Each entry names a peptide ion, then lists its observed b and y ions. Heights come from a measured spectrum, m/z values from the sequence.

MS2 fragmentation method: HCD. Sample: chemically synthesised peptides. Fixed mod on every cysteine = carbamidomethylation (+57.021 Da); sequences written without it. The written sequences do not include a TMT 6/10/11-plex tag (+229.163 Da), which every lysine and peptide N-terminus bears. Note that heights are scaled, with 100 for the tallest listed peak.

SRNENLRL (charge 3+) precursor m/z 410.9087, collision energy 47
132.10 20 y1, 237.16 39 b2^2+, 288.20 100 y2, 294.18 30 b3^2+, 317.20 76 b1
358.70 68 b4^2+, 401.29 33 y3, 415.72 83 b5^2+, 473.30 13 b2, 515.33 27 y4
587.35 6 b3, 644.37 10 y5, 716.39 8 b4, 758.42 24 y6, 830.43 16 b5

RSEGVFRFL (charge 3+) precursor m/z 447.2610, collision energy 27
132.10 21 y1, 193.64 11 b1^2+, 237.16 11 b2^2+, 279.17 21 y2, 291.67 6 y4^2+
301.68 66 b3^2+, 330.19 12 b4^2+, 341.21 6 y5^2+, 379.72 31 b5^2+, 435.27 52 y3
453.26 21 b6^2+, 531.31 5 b7^2+, 582.34 100 y4, 681.41 16 y5, 738.43 50 y6
867.47 8 y7, 954.50 5 y8

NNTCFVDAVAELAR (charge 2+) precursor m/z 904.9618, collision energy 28
175.12 23 y1, 344.21 24 b1, 359.24 30 y3, 458.26 16 b2, 488.28 5 y4
559.32 26 y5, 625.81 16 y11^2+, 719.33 16 b4, 729.43 100 y7, 844.45 12 y8
866.40 11 b5, 943.52 10 y9, 965.47 16 b6, 1080.50 55 b7, 1090.59 8 y10
1151.54 11 b8, 1250.62 26 y11, 1351.67 10 y12, 1450.68 15 b11, 1465.71 8 y13
1634.80 8 b13

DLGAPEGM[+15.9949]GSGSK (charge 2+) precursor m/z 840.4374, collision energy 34
345.20 92 b1, 376.28 29 y1, 458.28 40 b2, 463.31 10 y2, 515.30 62 b3
520.33 21 y3, 547.77 10 y9^2+, 583.29 2 y10^2+, 586.34 100 b4, 607.36 8 y4
664.38 20 y5, 683.39 3 b5, 811.42 1 y6, 812.44 14 b6, 868.44 6 y7
869.46 7 b7, 1016.49 1 b8, 1094.53 10 y9, 1222.59 2 y11

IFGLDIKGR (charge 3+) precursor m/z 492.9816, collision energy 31
175.12 6 y1, 232.14 1 y2, 295.20 2 y3^2+, 343.25 10 b1, 351.74 100 y4^2+
409.26 2 y5^2+, 490.32 4 b2, 494.31 5 y7^2+, 547.34 10 b3, 567.85 22 y8^2+
589.40 1 y3, 623.40 13 b7^2+, 651.91 13 b8^2+, 775.46 50 b5, 1134.68 1 y8